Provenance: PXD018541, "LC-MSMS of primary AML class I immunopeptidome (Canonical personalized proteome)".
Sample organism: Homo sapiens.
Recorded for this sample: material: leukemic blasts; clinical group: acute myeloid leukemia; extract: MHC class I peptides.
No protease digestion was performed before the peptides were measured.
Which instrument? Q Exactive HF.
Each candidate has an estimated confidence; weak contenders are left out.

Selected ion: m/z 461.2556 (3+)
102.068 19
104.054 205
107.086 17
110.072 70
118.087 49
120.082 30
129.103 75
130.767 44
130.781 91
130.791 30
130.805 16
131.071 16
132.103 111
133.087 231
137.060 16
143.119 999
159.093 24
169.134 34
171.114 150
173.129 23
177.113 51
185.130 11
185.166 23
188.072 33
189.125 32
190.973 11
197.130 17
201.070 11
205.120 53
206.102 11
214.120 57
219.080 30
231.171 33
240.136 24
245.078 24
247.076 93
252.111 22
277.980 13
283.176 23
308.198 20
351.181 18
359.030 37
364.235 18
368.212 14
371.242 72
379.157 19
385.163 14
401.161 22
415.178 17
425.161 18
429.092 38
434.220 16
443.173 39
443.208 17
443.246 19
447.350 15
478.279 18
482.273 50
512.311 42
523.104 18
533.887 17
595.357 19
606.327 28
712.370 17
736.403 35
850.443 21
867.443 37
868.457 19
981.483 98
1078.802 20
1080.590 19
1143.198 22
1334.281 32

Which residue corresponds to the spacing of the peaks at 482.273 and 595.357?
The match is leucine or isoleucine (L/I): gap 113.084, residue mass 113.084.

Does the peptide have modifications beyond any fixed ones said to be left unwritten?
None.

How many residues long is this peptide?
Residue count: 12.

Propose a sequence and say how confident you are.
GLMDEKLLHNVL
Probability: 0.99
Not ruled out: -

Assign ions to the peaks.
a(2) at 143.12, imm(M) at 104.05, b(2) at 171.11, y(1) at 132.10, internal MD at 247.08, imm(H) at 110.07, internal NV at 214.12, y(4) at 482.27, y(2) at 231.17, internal MD-CO at 219.08, y(10)++ at 606.33, internal DE at 245.08, internal HN at 252.11, y(5) at 595.36, internal LLHN at 478.28, internal LLH at 364.24, internal HNV at 351.18